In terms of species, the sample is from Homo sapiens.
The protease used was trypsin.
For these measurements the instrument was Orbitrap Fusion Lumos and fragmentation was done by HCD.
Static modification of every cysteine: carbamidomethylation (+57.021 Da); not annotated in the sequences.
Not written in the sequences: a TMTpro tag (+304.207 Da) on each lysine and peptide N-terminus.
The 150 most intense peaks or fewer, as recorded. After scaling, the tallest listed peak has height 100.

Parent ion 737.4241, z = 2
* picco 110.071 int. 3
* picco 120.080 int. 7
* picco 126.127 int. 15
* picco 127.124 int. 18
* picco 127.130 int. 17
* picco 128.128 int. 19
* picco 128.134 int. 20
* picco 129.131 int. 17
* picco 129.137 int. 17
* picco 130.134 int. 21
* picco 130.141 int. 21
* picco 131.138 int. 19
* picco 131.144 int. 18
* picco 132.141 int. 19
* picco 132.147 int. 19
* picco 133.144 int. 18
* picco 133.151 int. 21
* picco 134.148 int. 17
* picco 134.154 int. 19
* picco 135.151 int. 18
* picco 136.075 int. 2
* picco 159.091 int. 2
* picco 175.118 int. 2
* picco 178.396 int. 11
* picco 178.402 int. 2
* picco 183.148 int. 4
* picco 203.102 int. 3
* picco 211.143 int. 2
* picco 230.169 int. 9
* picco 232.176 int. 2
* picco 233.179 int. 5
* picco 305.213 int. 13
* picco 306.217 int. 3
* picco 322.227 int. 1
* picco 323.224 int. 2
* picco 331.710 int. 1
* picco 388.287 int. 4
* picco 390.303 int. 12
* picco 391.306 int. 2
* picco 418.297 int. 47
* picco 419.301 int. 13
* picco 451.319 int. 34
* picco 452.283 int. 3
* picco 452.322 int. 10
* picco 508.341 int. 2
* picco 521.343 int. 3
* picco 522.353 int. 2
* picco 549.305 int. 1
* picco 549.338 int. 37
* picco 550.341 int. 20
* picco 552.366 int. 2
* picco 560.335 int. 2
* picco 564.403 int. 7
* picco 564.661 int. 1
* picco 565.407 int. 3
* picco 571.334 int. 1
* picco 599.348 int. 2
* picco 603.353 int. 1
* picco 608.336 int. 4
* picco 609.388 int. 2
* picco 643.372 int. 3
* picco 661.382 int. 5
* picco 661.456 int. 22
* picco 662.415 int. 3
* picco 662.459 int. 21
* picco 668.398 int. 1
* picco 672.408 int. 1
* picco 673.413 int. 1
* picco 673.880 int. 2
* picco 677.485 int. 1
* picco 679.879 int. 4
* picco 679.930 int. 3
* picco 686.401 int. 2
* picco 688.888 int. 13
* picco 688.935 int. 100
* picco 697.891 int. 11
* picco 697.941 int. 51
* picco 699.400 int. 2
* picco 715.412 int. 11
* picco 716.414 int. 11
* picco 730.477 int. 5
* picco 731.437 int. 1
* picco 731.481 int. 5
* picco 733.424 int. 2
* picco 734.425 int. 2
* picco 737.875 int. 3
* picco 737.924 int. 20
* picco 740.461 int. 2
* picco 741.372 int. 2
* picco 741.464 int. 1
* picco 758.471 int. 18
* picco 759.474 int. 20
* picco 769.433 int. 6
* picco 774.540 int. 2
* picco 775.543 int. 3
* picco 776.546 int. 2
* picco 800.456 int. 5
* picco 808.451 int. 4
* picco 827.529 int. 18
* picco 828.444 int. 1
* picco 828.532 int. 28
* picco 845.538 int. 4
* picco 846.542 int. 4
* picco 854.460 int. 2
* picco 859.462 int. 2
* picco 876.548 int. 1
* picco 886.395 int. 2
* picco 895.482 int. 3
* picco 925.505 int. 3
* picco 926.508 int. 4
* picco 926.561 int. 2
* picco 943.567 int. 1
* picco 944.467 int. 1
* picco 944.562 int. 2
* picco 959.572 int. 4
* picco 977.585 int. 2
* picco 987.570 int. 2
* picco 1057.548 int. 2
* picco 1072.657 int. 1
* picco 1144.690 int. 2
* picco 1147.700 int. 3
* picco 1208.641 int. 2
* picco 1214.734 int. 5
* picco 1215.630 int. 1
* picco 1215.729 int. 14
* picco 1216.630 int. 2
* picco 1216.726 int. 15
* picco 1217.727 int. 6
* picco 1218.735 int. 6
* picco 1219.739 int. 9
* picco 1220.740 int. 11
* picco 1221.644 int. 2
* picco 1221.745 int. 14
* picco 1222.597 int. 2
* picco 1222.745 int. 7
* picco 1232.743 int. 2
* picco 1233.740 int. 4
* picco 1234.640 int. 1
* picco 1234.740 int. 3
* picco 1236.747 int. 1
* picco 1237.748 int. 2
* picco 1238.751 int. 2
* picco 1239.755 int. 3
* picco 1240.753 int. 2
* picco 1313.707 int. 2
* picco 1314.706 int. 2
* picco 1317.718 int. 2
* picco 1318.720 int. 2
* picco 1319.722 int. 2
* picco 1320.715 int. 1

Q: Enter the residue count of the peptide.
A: 7 residues in total.

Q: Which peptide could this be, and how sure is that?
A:
1) LMPS(ph)PLK, probability 0.99

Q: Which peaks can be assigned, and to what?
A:
126.127	reporter ion
127.124	reporter ion
127.130	reporter ion
128.128	reporter ion
128.134	reporter ion
129.131	reporter ion
129.137	reporter ion
130.134	reporter ion
130.141	reporter ion
131.138	reporter ion
131.144	reporter ion
132.141	reporter ion
132.147	reporter ion
133.144	reporter ion
133.151	reporter ion
134.148	reporter ion
134.154	reporter ion
135.151	reporter ion
305.213	whole tag
306.217	whole tag iso1
390.303	a1+
391.306	a1+ iso1
418.297	b1+
419.301	b1+ iso1
451.319	y1+
452.322	y1+ iso1
521.343	a2+
549.338	b2+
550.341	b2+ iso1
564.403	y2+
565.407	y2+ iso1
661.456	y3+
715.412	b4-H3PO4+
730.477	y4-H3PO4+
827.529	y5-H3PO4+
925.505	y5+